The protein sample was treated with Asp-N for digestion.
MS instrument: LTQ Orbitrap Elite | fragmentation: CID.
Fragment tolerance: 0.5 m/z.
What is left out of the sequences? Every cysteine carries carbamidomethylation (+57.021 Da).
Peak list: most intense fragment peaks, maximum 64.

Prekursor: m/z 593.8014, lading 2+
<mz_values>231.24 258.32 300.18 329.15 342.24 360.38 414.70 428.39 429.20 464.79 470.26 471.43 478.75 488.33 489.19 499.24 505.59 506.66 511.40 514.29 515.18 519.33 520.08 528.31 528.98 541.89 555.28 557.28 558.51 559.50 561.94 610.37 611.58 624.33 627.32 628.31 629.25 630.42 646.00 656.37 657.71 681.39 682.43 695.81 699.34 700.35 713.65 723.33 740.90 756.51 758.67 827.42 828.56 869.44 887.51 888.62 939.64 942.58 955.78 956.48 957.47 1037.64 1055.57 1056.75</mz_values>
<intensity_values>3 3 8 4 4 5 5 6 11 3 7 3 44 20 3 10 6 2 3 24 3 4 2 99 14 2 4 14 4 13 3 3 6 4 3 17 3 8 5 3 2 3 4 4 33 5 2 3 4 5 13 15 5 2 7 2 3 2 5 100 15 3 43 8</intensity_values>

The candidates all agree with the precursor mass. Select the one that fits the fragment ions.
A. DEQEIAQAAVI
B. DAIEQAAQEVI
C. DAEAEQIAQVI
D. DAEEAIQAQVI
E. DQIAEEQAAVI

The peptide is DAIEQAAQEVI (B). Looking at matched b and y ions, we get 4 for A, 15 for B, 4 for C, 6 for D and 6 for E.

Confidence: near certain, 99%
Fragment annotation:
- 956.48: b(9)
- 1055.57: b(10)
- 699.34: b(7)
- 488.33: y(4)
- 628.31: b(6)
- 827.42: b(8)
- 957.47: b(9) M+1
- 557.28: b(5)
- 559.50: y(5)
- 429.20: b(4)
- 630.42: y(6)
- 1056.75: b(10) M+1
- 300.18: b(3)
- 470.26: y(4)-H2O
- 887.51: y(8)
- 828.56: b(8) M+1
- 700.35: b(7) M+1
- 360.38: y(3)
- 342.24: y(3)-H2O
- 682.43: b(7)-NH3
- 681.39: b(7)-H2O
- 629.25: b(6) M+1
- 471.43: y(4)-H2O M+1
- 610.37: b(6)-H2O
- 231.24: y(2)
- 489.19: y(4) M+1
- 869.44: y(8)-H2O
- 888.62: y(8) M+1